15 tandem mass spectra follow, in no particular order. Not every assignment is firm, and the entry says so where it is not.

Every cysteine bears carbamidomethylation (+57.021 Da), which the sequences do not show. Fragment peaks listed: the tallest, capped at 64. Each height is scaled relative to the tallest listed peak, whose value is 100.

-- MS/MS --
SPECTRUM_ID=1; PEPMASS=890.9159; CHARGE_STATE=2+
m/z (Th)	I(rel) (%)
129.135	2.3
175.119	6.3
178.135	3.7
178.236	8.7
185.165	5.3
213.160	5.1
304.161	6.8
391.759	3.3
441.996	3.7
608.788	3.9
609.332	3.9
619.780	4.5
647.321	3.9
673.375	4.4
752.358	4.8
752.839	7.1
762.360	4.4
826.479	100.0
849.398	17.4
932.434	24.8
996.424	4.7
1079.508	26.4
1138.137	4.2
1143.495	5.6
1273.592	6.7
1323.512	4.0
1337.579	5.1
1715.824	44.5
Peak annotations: 175.119 y1 +R | 304.161 y2 +E | 762.360 y6 | 849.398 y7 +S | 996.424 y8 +M[Oxidation] | 1143.495 y9 +F | 1337.579 y11 +GH | 213.160 b2 +LV | 932.434 y8-CH4SO | 185.165 a2
ID: LVTEGHFM[Oxidation]SSEIEER picked at isotope +1 (confident)
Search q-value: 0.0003
Organism: Trichoplusia ni
Order taken from the database: L1-V2, T3-E4, G5-H6, S10-E13

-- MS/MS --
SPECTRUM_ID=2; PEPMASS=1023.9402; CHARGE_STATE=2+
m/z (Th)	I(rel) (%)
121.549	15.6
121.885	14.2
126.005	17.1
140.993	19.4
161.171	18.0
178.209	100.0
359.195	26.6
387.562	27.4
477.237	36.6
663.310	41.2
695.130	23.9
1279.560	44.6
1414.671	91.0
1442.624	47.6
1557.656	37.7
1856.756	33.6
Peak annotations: 477.237 y4 | 663.310 y5 +W | 1279.560 y11 | 1442.624 y12 +Y | 1557.656 y13 +D | 359.195 int(TSAV)
ID: MTSAVDYN[Deamidated]SNSNVWSQDK (doubtful); else MTSAVDYNSN[Deamidated]SNVWSQDK (doubtful); else MTSAVDYNSNSN[Deamidated]VWSQDK (doubtful)
Localization is not certain.

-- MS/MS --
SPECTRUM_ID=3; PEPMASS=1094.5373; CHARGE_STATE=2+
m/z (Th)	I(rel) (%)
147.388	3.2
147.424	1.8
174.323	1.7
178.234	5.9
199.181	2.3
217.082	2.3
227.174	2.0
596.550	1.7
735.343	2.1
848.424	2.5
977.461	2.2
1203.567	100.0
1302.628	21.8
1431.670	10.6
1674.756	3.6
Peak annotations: 735.343 y6 | 848.424 y7 +L | 977.461 y8 +E | 1203.567 y10 +PE | 1302.628 y11 +V | 1431.670 y12 +E | 227.174 b2 +IL | 199.181 a2 | 217.082 int(SE)
ID: ILSEANQEVPEELEQMATR picked at isotope +1 (fairly confident)
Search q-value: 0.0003
Organism: Trichoplusia ni
Order taken from the database: S3-Q7, P10-E11, E14-R19

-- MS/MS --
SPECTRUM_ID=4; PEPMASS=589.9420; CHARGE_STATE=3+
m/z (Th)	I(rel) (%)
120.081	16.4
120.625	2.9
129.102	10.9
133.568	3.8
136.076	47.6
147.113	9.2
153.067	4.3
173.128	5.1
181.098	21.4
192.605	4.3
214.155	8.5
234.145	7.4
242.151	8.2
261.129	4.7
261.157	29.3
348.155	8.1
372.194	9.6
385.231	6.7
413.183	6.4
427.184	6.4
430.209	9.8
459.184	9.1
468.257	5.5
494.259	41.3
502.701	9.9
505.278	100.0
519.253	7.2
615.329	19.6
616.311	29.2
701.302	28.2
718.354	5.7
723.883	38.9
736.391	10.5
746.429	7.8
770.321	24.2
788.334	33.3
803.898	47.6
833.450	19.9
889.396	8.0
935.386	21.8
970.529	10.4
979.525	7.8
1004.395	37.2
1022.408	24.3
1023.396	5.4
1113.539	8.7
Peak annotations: 147.113 y1 +K | 261.157 y2 +N | 505.278 y4 +PF | 746.429 y6 +LQ | 833.450 y7 +S | 701.302 b5 | 788.334 b6 +S | 1022.408 b8 +M[Oxidation]S | 129.102 y1-H2O | 616.311 y5-NH3 | 770.321 b6-H2O | 459.184 b7-H2O++ | 1004.395 b8-H2O | 502.701 b8-H2O++ | 214.155 int(LQ-CO) | 242.151 int(LQ) | 120.081 immonium F
ID: RPNW[Dioxidation]DSM[Oxidation]SLQPFNK (fairly confident)
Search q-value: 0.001
Order taken from the database: R1-D5, L9-Q10, P11-F12

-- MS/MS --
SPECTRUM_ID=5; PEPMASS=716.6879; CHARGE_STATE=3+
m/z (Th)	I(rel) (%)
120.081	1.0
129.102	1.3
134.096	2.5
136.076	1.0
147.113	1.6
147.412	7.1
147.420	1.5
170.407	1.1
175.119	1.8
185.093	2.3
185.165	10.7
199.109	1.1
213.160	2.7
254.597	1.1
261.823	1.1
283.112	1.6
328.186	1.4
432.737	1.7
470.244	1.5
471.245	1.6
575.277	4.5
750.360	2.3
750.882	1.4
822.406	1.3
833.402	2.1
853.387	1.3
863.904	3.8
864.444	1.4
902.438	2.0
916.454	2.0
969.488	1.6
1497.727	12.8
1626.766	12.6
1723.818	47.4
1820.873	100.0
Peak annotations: 175.119 y1 +R | 864.444 y6 | 1497.727 y13 | 1626.766 y14 +E | 1723.818 y15 +P | 1820.873 y16 +P | 213.160 b2 +VL | 328.186 b3 +D | 185.165 a2 | 185.093 int(PS) | 120.081 immonium F | 136.076 immonium Y
ID: VLDPPEGAAVYGDRW[Oxidation]FPSR (doubtful); else VLDPPEGAAVYGDRWFP[Oxidation]SR (doubtful)
Localization is not certain.

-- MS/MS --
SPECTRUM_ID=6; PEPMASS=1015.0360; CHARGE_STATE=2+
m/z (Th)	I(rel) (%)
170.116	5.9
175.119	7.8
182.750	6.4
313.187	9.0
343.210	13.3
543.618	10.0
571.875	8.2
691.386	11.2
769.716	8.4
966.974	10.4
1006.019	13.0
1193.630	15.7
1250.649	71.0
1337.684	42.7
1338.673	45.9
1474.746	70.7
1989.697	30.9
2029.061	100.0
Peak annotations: 175.119 y1 +R | 343.210 y3 +PA | 1193.630 y13 | 1250.649 y14 +G | 1337.684 y15 +S | 1474.746 y16 +H | 313.187 b4 | 691.386 b7 +LQH | 1006.019 precursor-NH3++
ID: GLAALQHSGPAGSAGPLAEPAR picked at isotope +1 (fairly confident)
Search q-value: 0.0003
Organism: Trichoplusia ni
Order taken from the database: G1-A4, L5-Q6, P10-E19, P20-A21

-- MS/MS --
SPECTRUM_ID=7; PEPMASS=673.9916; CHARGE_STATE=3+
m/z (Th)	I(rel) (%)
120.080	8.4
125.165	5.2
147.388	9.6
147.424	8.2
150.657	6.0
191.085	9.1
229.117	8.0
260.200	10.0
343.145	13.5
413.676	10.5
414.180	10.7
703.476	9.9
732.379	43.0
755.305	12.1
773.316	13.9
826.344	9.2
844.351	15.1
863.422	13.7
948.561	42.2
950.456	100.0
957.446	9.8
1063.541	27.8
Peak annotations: 260.200 y2 +LK | 732.379 y6 | 863.422 y7 +M | 950.456 y8 +S | 1063.541 y9 +L | 343.145 b3 +PMN | 414.180 b4 +A | 773.316 b7 +EET | 844.351 b8 +A | 957.446 b9 +L | 755.305 b7-H2O | 826.344 b8-H2O
ID: PMNAEETALLSMDDIELK (confident)
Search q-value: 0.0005
Organism: Trichoplusia ni
Order taken from the database: P1-N3, E5-T7, D13-E16, L17-K18

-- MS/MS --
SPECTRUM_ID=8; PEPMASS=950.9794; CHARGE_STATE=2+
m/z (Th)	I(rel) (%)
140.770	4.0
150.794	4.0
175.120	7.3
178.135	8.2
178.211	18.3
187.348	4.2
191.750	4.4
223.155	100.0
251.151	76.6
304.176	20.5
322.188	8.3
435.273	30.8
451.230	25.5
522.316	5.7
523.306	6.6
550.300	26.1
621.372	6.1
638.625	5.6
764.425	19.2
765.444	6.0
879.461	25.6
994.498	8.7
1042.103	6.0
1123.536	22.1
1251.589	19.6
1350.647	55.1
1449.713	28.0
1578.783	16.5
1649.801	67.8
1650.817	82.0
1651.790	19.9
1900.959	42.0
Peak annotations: 175.120 y1 +R | 435.273 y3 +FL | 764.425 y6 +TLD | 879.461 y7 +D | 994.498 y8 +D | 1123.536 y9 +E | 1251.589 y10 +Q | 1449.713 y12 +VV | 1578.783 y13 +E | 1649.801 y14 +A | 251.151 b2 +HI | 322.188 b3 +A | 451.230 b4 +E | 550.300 b5 +V | 1350.647 b12 | 304.176 b3-H2O | 223.155 a2 | 1650.817 y14 isotope
ID: HIAEVVQEDDTLDFLR picked at isotope +1 (confident)
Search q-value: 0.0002
Order taken from the database: H1-I2, T11-L12, F14-L15

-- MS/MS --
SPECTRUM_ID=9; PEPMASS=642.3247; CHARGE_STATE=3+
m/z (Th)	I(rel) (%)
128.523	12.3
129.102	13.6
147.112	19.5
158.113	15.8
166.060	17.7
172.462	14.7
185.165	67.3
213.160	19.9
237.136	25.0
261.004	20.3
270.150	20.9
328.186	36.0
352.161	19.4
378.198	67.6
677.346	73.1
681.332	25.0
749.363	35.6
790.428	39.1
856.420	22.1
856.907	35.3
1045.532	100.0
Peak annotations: 147.112 y1 +K | 378.198 y4 +SSG | 677.346 y7 +ALD | 790.428 y8 +I | 749.363 y15++ | 213.160 b2 +IV | 328.186 b3 +D | 129.102 y1-H2O | 185.165 a2 | 237.136 int(VH) | 352.161 int(DVH)
ID: IVDVHAGGM[Oxidation]HTIALDSSGK picked at isotope +1 (fairly confident)
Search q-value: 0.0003
Organism: Trichoplusia ni
Order taken from the database: I1-V2, H5-T11, A13-D15, S16-G18

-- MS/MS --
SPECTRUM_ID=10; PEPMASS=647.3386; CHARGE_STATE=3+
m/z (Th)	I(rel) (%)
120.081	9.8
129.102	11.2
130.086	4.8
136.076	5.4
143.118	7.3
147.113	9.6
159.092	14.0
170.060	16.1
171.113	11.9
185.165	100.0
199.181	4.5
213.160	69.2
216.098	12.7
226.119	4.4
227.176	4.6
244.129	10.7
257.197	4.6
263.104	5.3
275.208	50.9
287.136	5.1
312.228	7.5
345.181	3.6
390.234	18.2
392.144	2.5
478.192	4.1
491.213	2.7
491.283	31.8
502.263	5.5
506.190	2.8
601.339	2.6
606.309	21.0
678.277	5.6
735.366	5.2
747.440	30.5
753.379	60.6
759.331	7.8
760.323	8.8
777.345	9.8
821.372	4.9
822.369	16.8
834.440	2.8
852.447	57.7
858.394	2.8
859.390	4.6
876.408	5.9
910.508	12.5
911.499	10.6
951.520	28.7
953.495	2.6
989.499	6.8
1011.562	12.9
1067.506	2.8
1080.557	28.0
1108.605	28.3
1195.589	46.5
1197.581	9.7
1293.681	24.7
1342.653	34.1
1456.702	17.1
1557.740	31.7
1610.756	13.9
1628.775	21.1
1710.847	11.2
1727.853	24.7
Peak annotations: 147.113 y1 +K | 275.208 y2 +K | 390.234 y3 +N[Deamidated] | 491.283 y4 +T | 606.309 y5 +D | 753.379 y6 +F | 852.447 y7 +V | 951.520 y8 +V | 1080.557 y9 +E | 1195.589 y10 +D | 1342.653 y11 +F | 1456.702 y12 +N | 1557.740 y13 +T | 1628.775 y14 +A | 1727.853 y15 +V | 213.160 b2 +VL | 312.228 b3 +V | 989.499 b9 | 129.102 y1-H2O | 130.086 y1-NH3 | 257.197 y2-H2O | 735.366 y6-H2O | 834.440 y7-H2O | 185.165 a2 | 143.118 int(VA-CO) | 171.113 int(VA) | 216.098 int(TN) | 244.129 int(N[Deamidated]K) | 263.104 int(FD) | 287.136 int(ATN) | 392.144 int(FDE) | 478.192 int(TNFD) | 491.213 int(FDEV) | 506.190 int(NFDE) | 120.081 immonium F
ID: VLVATNFDEVVFDTN[Deamidated]KK (confident)
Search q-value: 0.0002
Organism: Trichoplusia ni
Order taken from the database: V1-L2

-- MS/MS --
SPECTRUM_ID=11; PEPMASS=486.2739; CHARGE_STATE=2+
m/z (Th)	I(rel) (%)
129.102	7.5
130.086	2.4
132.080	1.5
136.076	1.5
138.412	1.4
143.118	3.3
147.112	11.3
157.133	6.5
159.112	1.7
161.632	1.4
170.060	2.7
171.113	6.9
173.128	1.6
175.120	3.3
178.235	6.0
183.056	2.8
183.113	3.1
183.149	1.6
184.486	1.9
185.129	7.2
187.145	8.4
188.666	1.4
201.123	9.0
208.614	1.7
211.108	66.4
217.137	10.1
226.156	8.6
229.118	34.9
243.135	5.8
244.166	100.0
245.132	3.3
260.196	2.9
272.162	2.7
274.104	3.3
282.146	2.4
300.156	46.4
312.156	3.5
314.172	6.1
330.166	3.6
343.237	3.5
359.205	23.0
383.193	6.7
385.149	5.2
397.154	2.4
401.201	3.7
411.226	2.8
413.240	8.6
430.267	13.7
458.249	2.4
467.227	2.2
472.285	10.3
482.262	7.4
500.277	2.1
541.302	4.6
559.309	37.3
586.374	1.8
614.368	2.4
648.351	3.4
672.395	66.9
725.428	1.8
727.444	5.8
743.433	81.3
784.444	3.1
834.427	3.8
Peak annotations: 147.112 y1 +K | 260.196 y2 +I | 343.237 y3 +T[Dehydrated] | 472.285 y4 +E | 672.395 y6 +TV | 743.433 y7 +A | 229.118 b2 +VE | 300.156 b3 +A | 401.201 b4 +T | 500.277 b5 +V | 129.102 y1-H2O | 130.086 y1-NH3 | 725.428 y7-H2O | 211.108 b2-H2O | 282.146 b3-H2O | 383.193 b4-H2O | 482.262 b5-H2O | 201.123 a2 | 272.162 a3 | 312.156 int(VET[Dehydrated]) | 330.166 int(TVE)
ID: VEATVET[Dehydrated]IK (leaning); else VEATVE[Dehydrated]TIK (doubtful)
Localization is not certain.
Organism: Spodoptera frugiperda

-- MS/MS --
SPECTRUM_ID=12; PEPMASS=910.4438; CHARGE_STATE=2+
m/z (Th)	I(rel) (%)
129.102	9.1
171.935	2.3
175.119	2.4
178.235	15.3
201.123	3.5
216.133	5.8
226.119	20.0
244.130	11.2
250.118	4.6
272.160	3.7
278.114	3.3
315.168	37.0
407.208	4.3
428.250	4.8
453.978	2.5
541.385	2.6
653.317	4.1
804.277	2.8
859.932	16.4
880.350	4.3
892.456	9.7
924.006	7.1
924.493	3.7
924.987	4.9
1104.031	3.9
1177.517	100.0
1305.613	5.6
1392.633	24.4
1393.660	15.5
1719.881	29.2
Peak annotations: 175.119 y1 +R | 407.208 y3 +MT | 880.350 y7 | 1177.517 y10 +PTV | 1305.613 y11 +K | 653.317 y11++ | 1392.633 y12 +S | 244.130 b2 +[Carbamyl]-SL | 315.168 b3 +A | 428.250 b4 +I | 226.119 b2-H2O | 216.133 a2 | 201.123 int(IS) | 272.160 int(AIS)
ID: [Carbamyl]-SLAISKPTVNDEDMTR (fairly confident)
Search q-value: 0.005
Organism: Trichoplusia ni
Order taken from the database: S1-L2, P7-V9, N10-D13, M14-T15

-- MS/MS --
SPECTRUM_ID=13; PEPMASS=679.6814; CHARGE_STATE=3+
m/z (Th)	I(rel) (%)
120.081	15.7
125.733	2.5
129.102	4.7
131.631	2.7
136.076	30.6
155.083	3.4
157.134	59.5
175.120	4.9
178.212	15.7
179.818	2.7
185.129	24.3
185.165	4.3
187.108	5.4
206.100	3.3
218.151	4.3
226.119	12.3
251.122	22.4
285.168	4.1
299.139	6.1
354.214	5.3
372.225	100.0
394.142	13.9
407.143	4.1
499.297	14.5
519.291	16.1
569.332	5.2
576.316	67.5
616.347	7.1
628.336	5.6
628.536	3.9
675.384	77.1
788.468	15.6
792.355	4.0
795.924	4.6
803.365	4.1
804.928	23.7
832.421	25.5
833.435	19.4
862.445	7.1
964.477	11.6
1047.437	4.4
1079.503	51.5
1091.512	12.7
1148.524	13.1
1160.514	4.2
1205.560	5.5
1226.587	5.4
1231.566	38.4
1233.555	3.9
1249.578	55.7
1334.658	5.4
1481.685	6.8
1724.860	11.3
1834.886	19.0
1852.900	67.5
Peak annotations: 218.151 y2 +AK | 372.225 y4 +PG | 519.291 y5 +F | 576.316 y6 +G | 675.384 y7 +V | 788.468 y8 +I | 804.928 y15++ | 862.445 y16++ +D | 1852.900 y17 +E | 185.129 b2 +AL | 1091.512 b9 | 1148.524 b10 +G | 1249.578 b11 +T | 129.102 y1-H2O | 354.214 y4-H2O | 795.924 y15-H2O++ | 1834.886 y17-H2O | 1231.566 b11-H2O | 157.134 a2 | 155.083 int(PG) | 226.119 int(PGA) | 120.081 immonium F | 136.076 immonium Y
ID: ALEDYRIDN[Deamidated]GTIVGFPGAK (fairly confident)
Organism: Trichoplusia ni
Order taken from the database: A1-L2, Y5-N9, P16-G17, A18-K19

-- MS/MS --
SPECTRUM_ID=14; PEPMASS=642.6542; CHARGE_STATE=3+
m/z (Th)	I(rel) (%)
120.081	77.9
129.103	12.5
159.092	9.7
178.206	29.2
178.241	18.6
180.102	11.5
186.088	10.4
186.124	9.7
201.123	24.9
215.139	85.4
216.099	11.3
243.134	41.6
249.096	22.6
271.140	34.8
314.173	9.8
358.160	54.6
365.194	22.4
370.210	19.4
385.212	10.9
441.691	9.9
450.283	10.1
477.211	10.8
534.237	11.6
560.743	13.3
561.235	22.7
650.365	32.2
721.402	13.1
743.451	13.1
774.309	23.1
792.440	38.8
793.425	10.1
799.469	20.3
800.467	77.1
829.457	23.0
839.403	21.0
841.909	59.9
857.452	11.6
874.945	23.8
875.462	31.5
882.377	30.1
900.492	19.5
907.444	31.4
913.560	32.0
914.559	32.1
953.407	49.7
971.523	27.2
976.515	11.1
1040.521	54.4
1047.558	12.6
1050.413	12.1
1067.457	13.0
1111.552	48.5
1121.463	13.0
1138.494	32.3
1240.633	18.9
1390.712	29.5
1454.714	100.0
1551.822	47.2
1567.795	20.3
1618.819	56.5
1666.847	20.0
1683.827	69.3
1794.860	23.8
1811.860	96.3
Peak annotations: 450.283 y3 +RFK | 650.365 y5 +AE | 721.402 y6 +A | 792.440 y7 +A | 1040.521 y9 +TM[Oxidation] | 1111.552 y10 +A | 1454.714 y13 +SQQ | 1567.795 y14 +L | 841.909 y15++ +D | 1811.860 y16 +E | 243.134 b2 +IE | 358.160 b3 +D | 129.103 y1-H2O | 1047.558 y10-CH4SO | 1390.712 y13-CH4SO | 1618.819 y15-CH4SO | 1794.860 y16-NH3 | 215.139 a2 | 120.081 immonium F
ID: IEDLSQQATM[Oxidation]AAAERFK picked at isotope +1 (confident)
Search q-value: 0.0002
Order taken from the database: S5-Q7, T9-M10, A13-E14, R15-K17

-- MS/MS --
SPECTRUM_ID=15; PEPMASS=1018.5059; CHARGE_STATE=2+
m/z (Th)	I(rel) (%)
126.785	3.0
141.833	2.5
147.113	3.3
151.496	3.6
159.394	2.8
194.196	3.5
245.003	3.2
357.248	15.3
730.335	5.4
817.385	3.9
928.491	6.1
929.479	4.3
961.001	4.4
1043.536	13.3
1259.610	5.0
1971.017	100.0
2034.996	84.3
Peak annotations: 147.113 y1 +K | 357.248 y3 +PL | 730.335 b6 | 1043.536 b9 +SLL | 1259.610 b11 +SE | 2034.996 precursor
ID: DDRETLSLLSEQGM[Oxidation]SPLK picked at isotope +1 (fairly confident)
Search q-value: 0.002
Organism: Spodoptera frugiperda
Order taken from the database: D1-L6, S7-L9, S10-E11, Q12-S15, P16-L17

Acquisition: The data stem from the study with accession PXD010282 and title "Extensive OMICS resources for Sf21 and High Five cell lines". Organisms in this study: Spodoptera frugiperda and Trichoplusia ni. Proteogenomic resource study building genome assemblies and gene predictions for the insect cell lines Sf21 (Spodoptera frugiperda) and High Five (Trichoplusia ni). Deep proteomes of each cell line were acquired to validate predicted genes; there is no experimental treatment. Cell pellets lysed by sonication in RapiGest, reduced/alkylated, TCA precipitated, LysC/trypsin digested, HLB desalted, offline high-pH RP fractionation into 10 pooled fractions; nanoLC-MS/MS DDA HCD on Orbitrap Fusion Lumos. Peptides were produced with trypsin as the protease. Fragment peaks have been charge-reduced to 1+ wherever their charge could be determined.